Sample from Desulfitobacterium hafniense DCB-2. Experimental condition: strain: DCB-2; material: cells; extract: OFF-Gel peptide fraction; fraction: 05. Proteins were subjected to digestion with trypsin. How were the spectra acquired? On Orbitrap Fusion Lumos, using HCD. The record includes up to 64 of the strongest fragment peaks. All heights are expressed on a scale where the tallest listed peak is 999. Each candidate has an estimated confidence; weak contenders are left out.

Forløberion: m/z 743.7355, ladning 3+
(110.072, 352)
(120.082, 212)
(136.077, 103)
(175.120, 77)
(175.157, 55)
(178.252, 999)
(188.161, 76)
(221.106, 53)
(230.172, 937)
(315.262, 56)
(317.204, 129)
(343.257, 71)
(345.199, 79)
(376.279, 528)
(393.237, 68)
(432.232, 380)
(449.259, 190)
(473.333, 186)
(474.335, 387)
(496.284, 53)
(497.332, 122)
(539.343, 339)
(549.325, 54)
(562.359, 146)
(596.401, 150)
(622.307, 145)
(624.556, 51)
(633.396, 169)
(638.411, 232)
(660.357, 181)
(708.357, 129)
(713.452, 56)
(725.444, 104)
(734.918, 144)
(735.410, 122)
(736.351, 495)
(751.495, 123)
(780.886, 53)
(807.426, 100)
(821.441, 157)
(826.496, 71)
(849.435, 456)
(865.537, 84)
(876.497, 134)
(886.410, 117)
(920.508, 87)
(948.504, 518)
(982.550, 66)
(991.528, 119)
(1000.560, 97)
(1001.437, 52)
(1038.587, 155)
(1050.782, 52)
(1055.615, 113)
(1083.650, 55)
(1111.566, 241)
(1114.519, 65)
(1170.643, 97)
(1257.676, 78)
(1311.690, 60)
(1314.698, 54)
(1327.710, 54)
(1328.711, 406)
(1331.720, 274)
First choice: [TMT6plex]-GPIVETSSHTDGWAWK[TMT6plex]
Confidence: 99%
Chemical formula: C96[13C]8H155N23[15N]2O29
Monoisotopic mass: 2228.1632 Da
Intensity explained: 27%
Bonds covered: 10 of 15
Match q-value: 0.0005
Protein match: ABC transporter related (Dhaf_2246, B8FSR6)
Residues the ladder does not order: G1-I3, H9-T10, G12-W13
Ions assigned: H immonium 110.072; intact tag 230.172; y3++ 317.204; y1 376.279; b3 497.332; y2 562.359; b4 596.401; y3 633.396; b5 725.444; b6 826.496; y5 876.497; b8-H2O 982.550; y6 991.528; b8 1000.560